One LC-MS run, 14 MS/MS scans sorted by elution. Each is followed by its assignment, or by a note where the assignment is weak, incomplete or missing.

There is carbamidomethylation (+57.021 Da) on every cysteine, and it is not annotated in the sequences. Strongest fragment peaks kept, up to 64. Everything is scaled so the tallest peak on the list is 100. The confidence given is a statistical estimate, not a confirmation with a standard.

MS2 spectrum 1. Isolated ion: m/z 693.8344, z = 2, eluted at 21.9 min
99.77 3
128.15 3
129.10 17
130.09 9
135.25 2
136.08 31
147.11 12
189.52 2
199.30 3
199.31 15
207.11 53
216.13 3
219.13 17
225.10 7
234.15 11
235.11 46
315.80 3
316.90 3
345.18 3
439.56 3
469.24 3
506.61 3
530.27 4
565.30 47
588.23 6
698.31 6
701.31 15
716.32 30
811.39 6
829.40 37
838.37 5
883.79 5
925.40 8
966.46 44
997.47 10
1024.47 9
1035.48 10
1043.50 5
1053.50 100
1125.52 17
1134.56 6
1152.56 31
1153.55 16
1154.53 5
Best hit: FSVSYGGYLHEK
Confidence: 50%
Alternatives: something unlisted 50%
Annotation:
99.77 3 <none>
128.15 3 <none>
129.10 17 <y1-H2O+>
130.09 9 <y1-NH3+>
135.25 2 <none>
136.08 31 <Y immonium>
147.11 12 <y1+>
189.52 2 <none>
199.30 3 <none>
199.31 15 <none>
207.11 53 <a2+>
216.13 3 <none>
219.13 17 <none>
225.10 7 <none>
234.15 11 <none>
235.11 46 <b2+>
315.80 3 <none>
316.90 3 <none>
345.18 3 <none>
439.56 3 <none>
469.24 3 <none>
506.61 3 <none>
530.27 4 <none>
565.30 47 <none>
588.23 6 <none>
698.31 6 <b7+>
701.31 15 <none>
716.32 30 <none>
811.39 6 <none>
829.40 37 <none>
838.37 5 <none>
883.79 5 <none>
925.40 8 <none>
966.46 44 <y8+>
997.47 10 <none>
1024.47 9 <none>
1035.48 10 <y9-H2O+>
1043.50 5 <none>
1053.50 100 <y9+>
1125.52 17 <none>
1134.56 6 <y10-H2O+>
1152.56 31 <y10+>
1153.55 16 <none>
1154.53 5 <none>

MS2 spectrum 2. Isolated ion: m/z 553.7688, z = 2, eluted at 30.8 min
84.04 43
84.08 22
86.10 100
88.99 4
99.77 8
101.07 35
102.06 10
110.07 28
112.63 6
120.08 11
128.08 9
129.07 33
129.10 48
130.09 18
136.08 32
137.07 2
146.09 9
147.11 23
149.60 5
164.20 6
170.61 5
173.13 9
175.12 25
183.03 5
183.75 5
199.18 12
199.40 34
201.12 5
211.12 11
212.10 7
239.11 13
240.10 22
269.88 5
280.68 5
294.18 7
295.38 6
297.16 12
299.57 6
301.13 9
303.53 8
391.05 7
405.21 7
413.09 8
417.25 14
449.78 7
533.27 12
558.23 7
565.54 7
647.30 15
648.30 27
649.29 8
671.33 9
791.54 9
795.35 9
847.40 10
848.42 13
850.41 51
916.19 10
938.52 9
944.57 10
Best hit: QQPAQMEFK
Confidence: 75%
Alternatives: something unlisted 25%
Annotation:
84.04 43 <E-H2O immonium>
84.08 22 <K-NH3 immonium>
86.10 100 <none>
88.99 4 <none>
99.77 8 <none>
101.07 35 <a1+>
102.06 10 <E immonium>
110.07 28 <none>
112.63 6 <none>
120.08 11 <F immonium>
128.08 9 <none>
129.07 33 <none>
129.10 48 <y1-H2O+>
130.09 18 <y1-NH3+>
136.08 32 <none>
137.07 2 <none>
146.09 9 <none>
147.11 23 <y1+>
149.60 5 <none>
164.20 6 <none>
170.61 5 <none>
173.13 9 <none>
175.12 25 <none>
183.03 5 <none>
183.75 5 <none>
199.18 12 <none>
199.40 34 <none>
201.12 5 <none>
211.12 11 <none>
212.10 7 <none>
239.11 13 <b2-H2O+>
240.10 22 <b2-NH3+>
269.88 5 <none>
280.68 5 <none>
294.18 7 <y2+>
295.38 6 <none>
297.16 12 <internal QPA>
299.57 6 <none>
301.13 9 <none>
303.53 8 <none>
391.05 7 <none>
405.21 7 <y3-H2O+>
413.09 8 <none>
417.25 14 <none>
449.78 7 <none>
533.27 12 <none>
558.23 7 <none>
565.54 7 <none>
647.30 15 <none>
648.30 27 <none>
649.29 8 <none>
671.33 9 <none>
791.54 9 <none>
795.35 9 <b7-H2O+>
847.40 10 <none>
848.42 13 <none>
850.41 51 <y7+>
916.19 10 <none>
938.52 9 <none>
944.57 10 <none>

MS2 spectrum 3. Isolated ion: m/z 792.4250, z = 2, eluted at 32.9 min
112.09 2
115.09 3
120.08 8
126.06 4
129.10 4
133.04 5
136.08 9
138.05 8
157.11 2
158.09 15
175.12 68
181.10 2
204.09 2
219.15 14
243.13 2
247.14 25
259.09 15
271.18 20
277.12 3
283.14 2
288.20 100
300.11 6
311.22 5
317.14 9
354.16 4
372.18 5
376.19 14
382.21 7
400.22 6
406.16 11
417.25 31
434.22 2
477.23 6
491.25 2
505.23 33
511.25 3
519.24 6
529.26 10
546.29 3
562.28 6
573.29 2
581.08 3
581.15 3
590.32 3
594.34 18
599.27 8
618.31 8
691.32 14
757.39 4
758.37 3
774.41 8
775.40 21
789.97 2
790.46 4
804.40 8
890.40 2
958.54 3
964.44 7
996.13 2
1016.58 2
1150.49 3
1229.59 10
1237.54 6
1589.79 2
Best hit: not identified
Part of the spectrum fits: CRPGQYQCSSGECIEQQMR, charge 3, m/z 792.00; its peaks: y1+ 175.12, b2+ 317.14, y3+ 434.22, y4+ 562.28, b5+ 599.27, y5+ 691.32, y6+ 804.40, b7+ 890.40, y7+ 964.44, y9+ 1150.49, y10+ 1237.54

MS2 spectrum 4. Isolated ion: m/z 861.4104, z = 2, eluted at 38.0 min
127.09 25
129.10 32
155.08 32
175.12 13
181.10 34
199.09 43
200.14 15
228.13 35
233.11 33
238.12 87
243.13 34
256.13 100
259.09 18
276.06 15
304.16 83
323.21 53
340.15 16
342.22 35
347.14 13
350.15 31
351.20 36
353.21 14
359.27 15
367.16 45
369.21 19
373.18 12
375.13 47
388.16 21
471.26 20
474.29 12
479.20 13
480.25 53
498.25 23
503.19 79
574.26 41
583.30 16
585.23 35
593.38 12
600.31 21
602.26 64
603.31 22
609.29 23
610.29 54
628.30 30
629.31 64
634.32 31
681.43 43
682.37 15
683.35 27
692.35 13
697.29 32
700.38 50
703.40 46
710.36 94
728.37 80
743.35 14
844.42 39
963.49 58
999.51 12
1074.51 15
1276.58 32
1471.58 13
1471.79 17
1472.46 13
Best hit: none found

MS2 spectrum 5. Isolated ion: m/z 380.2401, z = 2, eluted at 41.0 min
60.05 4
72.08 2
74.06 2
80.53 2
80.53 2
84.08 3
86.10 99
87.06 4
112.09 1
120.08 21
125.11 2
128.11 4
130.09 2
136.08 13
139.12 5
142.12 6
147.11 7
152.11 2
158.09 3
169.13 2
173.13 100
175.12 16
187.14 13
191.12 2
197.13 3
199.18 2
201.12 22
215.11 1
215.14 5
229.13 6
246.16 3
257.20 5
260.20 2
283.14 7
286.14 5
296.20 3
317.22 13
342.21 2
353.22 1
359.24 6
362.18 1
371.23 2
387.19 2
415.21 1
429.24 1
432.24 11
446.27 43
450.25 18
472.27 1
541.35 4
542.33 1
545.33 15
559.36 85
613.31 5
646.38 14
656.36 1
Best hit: SILSIAR
Confidence: 85%
Alternatives: something unlisted 15%
Molecular formula: C33H62N10O10
Calculated monoisotopic mass: 758.4650 Da
Precursor error: +0.8 ppm
Bonds covered: 5 of 6
Annotation:
60.05 4 <a1+>
72.08 2 <none>
74.06 2 <none>
80.53 2 <none>
80.53 2 <none>
84.08 3 <none>
86.10 99 <L/I immonium>
87.06 4 <none>
112.09 1 <R-NH3 immonium>
120.08 21 <none>
125.11 2 <none>
128.11 4 <none>
130.09 2 <none>
136.08 13 <none>
139.12 5 <none>
142.12 6 <none>
147.11 7 <none>
152.11 2 <none>
158.09 3 <y1-NH3+>
169.13 2 <none>
173.13 100 <a2+>
175.12 16 <y1+>
187.14 13 <none>
191.12 2 <none>
197.13 3 <none>
199.18 2 <none>
201.12 22 <b2+>
215.11 1 <none>
215.14 5 <none>
229.13 6 <y2-NH3+>
246.16 3 <y2+>
257.20 5 <none>
260.20 2 <none>
283.14 7 <none>
286.14 5 <none>
296.20 3 <b3-H2O+>
317.22 13 <none>
342.21 2 <y3-NH3+>
353.22 1 <none>
359.24 6 <y3+>
362.18 1 <none>
371.23 2 <none>
387.19 2 <none>
415.21 1 <none>
429.24 1 <y4-NH3+>
432.24 11 <none>
446.27 43 <y4+>
450.25 18 <none>
472.27 1 <none>
541.35 4 <y5-H2O+>
542.33 1 <y5-NH3+>
545.33 15 <none>
559.36 85 <y5+>
613.31 5 <none>
646.38 14 <none>
656.36 1 <none>

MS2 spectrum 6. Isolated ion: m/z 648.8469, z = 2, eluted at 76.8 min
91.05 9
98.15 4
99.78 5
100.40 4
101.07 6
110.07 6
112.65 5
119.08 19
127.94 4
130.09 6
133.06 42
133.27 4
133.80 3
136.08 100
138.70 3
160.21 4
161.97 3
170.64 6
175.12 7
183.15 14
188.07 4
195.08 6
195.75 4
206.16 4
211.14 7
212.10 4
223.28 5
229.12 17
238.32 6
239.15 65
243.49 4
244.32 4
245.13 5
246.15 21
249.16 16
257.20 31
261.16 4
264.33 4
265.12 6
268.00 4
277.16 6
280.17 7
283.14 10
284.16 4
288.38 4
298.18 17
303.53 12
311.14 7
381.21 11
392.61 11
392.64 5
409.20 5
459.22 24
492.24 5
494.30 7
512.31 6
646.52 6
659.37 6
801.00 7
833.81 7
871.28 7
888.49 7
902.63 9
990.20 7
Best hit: TQPLSTLFYLN
Confidence: 35%
Alternatives: something unlisted 65%
Annotation:
91.05 9 <none>
98.15 4 <none>
99.78 5 <none>
100.40 4 <none>
101.07 6 <Q immonium>
110.07 6 <none>
112.65 5 <none>
119.08 19 <none>
127.94 4 <none>
130.09 6 <none>
133.06 42 <y1+>
133.27 4 <none>
133.80 3 <none>
136.08 100 <Y immonium>
138.70 3 <none>
160.21 4 <none>
161.97 3 <none>
170.64 6 <none>
175.12 7 <none>
183.15 14 <none>
188.07 4 <none>
195.08 6 <none>
195.75 4 <none>
206.16 4 <none>
211.14 7 <none>
212.10 4 <b2-H2O+>
223.28 5 <none>
229.12 17 <y2-NH3+>
238.32 6 <none>
239.15 65 <none>
243.49 4 <none>
244.32 4 <none>
245.13 5 <none>
246.15 21 <y2+>
249.16 16 <none>
257.20 31 <none>
261.16 4 <none>
264.33 4 <none>
265.12 6 <none>
268.00 4 <none>
277.16 6 <none>
280.17 7 <internal PLS-H2O>
283.14 10 <none>
284.16 4 <none>
288.38 4 <none>
298.18 17 <internal PLS>
303.53 12 <none>
311.14 7 <none>
381.21 11 <none>
392.61 11 <none>
392.64 5 <none>
409.20 5 <y3+>
459.22 24 <none>
492.24 5 <none>
494.30 7 <none>
512.31 6 <internal PLSTL>
646.52 6 <none>
659.37 6 <internal PLSTLF>
801.00 7 <none>
833.81 7 <none>
871.28 7 <none>
888.49 7 <b8+>
902.63 9 <none>
990.20 7 <none>

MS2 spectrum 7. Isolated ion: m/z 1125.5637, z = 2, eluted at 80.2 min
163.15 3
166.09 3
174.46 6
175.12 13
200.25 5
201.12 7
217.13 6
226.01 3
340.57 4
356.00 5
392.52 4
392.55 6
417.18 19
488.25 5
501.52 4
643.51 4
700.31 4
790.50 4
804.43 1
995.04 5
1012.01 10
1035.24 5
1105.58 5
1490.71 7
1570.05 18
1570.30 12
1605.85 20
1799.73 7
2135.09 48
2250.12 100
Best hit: no reliable match

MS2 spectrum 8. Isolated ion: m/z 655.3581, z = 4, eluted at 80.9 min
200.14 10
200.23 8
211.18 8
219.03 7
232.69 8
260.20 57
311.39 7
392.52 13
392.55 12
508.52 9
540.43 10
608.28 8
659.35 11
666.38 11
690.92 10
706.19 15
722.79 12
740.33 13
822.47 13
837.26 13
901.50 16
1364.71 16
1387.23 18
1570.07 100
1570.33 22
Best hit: KSAQMLLQLLHNAFSNGVYKDIK
Confidence: 60%
Alternatives: something unlisted 40%
Annotation:
200.14 10 <none>
200.23 8 <none>
211.18 8 <none>
219.03 7 <none>
232.69 8 <none>
260.20 57 <y2+>
311.39 7 <none>
392.52 13 <none>
392.55 12 <none>
508.52 9 <none>
540.43 10 <none>
608.28 8 <none>
659.35 11 <b6+>
666.38 11 <y5+>
690.92 10 <none>
706.19 15 <none>
722.79 12 <none>
740.33 13 <none>
822.47 13 <y7+>
837.26 13 <none>
901.50 16 <none>
1364.71 16 <none>
1387.23 18 <none>
1570.07 100 <none>
1570.33 22 <none>

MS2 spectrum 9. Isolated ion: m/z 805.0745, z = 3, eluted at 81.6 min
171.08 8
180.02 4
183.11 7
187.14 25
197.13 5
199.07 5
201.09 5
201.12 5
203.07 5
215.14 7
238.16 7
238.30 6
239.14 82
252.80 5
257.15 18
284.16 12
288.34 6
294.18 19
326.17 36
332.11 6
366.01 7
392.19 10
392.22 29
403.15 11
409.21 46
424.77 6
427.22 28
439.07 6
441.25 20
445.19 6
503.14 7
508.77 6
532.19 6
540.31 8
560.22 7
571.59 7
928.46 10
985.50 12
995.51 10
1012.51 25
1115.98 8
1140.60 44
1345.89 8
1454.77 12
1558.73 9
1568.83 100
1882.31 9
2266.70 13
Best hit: (ac)-TLSTISDEAEALKEEANKFFK
Confidence: 90%
Molecular formula: C107H169N25O38
Calculated monoisotopic mass: 2412.2060 Da
Precursor error: -1.8 ppm
Bonds covered: 6 of 20
Annotation:
171.08 8 <none>
180.02 4 <none>
183.11 7 <none>
187.14 25 <none>
197.13 5 <none>
199.07 5 <none>
201.09 5 <none>
201.12 5 <none>
203.07 5 <none>
215.14 7 <none>
238.16 7 <none>
238.30 6 <none>
239.14 82 <b2-H2O+>
252.80 5 <none>
257.15 18 <b2+>
284.16 12 <none>
288.34 6 <none>
294.18 19 <y2+>
326.17 36 <b3-H2O+>
332.11 6 <internal SDE>
366.01 7 <none>
392.19 10 <none>
392.22 29 <none>
403.15 11 <internal SDEA>
409.21 46 <none>
424.77 6 <none>
427.22 28 <b4-H2O+>
439.07 6 <none>
441.25 20 <y3+>
445.19 6 <internal ISDE>
503.14 7 <none>
508.77 6 <none>
532.19 6 <none>
540.31 8 <b5-H2O+>
560.22 7 <none>
571.59 7 <none>
928.46 10 <y16++>
985.50 12 <none>
995.51 10 <none>
1012.51 25 <y8+>
1115.98 8 <none>
1140.60 44 <y9+>
1345.89 8 <none>
1454.77 12 <none>
1558.73 9 <none>
1568.83 100 <none>
1882.31 9 <none>
2266.70 13 <none>

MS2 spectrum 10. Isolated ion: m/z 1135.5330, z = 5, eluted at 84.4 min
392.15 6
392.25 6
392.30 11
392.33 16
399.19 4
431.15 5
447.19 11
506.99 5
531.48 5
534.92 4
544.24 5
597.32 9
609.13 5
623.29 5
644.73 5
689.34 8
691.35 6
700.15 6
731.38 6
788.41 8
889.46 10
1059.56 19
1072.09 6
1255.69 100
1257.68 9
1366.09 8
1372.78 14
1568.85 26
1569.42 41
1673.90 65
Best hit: not identified

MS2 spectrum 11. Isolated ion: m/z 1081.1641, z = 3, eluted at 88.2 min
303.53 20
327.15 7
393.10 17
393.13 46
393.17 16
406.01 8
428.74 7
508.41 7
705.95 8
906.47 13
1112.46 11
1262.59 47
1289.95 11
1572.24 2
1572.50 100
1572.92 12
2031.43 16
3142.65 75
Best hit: ADIDDDFDLELAM(ox)ITGVEPGSDEVNEFIR
Confidence: 60%
Alternatives: something unlisted 40%
Annotation:
303.53 20 <none>
327.15 7 <none>
393.10 17 <none>
393.13 46 <none>
393.17 16 <none>
406.01 8 <none>
428.74 7 <none>
508.41 7 <none>
705.95 8 <none>
906.47 13 <y7+>
1112.46 11 <none>
1262.59 47 <y11+>
1289.95 11 <none>
1572.24 2 <none>
1572.50 100 <none>
1572.92 12 <none>
2031.43 16 <none>
3142.65 75 <none>

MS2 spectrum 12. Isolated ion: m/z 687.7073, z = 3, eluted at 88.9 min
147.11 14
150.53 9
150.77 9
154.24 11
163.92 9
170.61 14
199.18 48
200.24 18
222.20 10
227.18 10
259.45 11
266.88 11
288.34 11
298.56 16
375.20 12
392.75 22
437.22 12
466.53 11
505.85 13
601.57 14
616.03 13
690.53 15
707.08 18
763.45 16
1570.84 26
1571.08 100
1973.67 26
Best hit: no reliable match

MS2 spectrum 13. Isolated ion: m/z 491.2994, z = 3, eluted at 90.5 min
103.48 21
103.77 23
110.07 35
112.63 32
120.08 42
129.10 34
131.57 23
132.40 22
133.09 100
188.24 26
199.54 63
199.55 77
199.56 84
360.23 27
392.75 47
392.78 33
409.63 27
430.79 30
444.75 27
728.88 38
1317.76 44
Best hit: KPKVTLTKESVNK
Confidence: 40%
Alternatives: something unlisted 60%
Annotation:
103.48 21 <none>
103.77 23 <none>
110.07 35 <none>
112.63 32 <none>
120.08 42 <none>
129.10 34 <y1-H2O+>
131.57 23 <none>
132.40 22 <none>
133.09 100 <none>
188.24 26 <none>
199.54 63 <none>
199.55 77 <none>
199.56 84 <none>
360.23 27 <y3+>
392.75 47 <none>
392.78 33 <none>
409.63 27 <none>
430.79 30 <none>
444.75 27 <none>
728.88 38 <none>
1317.76 44 <none>

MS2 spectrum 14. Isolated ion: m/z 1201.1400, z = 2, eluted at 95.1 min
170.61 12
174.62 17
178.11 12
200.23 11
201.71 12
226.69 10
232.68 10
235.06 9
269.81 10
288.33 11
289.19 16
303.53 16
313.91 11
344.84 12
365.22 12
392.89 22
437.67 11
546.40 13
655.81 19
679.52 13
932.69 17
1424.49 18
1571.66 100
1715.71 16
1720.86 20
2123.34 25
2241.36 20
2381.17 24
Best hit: unidentified

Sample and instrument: The sample under study is from Schistosoma mansoni. Recorded for this sample: material: esophageal fragment; time: adult, 45 days after mouse infection. Enzyme: trypsin.